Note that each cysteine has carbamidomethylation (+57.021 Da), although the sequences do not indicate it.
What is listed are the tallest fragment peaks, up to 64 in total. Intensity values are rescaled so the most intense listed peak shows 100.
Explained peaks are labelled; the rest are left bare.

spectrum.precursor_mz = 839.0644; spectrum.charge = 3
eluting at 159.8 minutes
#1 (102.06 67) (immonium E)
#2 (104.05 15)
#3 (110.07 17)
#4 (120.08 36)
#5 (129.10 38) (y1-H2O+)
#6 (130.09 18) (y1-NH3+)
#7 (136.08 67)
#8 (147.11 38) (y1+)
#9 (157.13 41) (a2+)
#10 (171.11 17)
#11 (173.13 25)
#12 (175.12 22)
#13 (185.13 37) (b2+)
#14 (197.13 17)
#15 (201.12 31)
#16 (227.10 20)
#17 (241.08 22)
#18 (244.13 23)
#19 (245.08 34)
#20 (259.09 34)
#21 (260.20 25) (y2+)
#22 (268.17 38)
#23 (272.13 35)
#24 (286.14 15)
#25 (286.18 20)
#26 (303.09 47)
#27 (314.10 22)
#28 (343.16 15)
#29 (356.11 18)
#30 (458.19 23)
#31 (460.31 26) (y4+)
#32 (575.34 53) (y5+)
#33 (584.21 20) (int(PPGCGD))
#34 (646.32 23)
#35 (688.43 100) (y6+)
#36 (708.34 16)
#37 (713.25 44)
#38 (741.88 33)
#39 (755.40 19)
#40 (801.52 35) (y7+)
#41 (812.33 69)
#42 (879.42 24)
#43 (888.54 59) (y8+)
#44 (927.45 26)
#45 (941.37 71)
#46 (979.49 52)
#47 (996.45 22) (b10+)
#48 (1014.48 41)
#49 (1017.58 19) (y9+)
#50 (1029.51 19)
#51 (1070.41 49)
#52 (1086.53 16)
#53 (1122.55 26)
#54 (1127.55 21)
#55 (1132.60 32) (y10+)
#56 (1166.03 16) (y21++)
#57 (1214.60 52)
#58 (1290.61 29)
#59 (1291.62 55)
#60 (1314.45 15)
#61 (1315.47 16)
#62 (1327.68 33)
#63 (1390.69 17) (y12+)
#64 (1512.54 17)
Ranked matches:
- AIPPGCGDEVEEEDESILDTVIK 0.99
Calculated monoisotopic mass: 2514.1683 Da
Intensity explained: 32%
Cleavages seen: 12 of 22
Protein match: Complexin-1 (CPLX1, O14810)
Organism: Homo sapiens
Observed mass: 2514.171 Da
Probable co-eluting peptide: DGVADVSIEDSVISLSGDHCIIGR [z=3] - y1+ 175.12, b3+ 272.13, b4+ 343.16, b5+ 458.19, y6+ 755.40, y8+ 927.45, y9+ 1014.48, y11+ 1214.60, y12+ 1327.68

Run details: Source species: Homo sapiens. Recorded for this sample: material: brain tissue; clinical group: idiopathic Parkinson's disease. Proteins were proteolysed with trypsin. Instrument used: Q Exactive HF. Fragmentation used: HCD.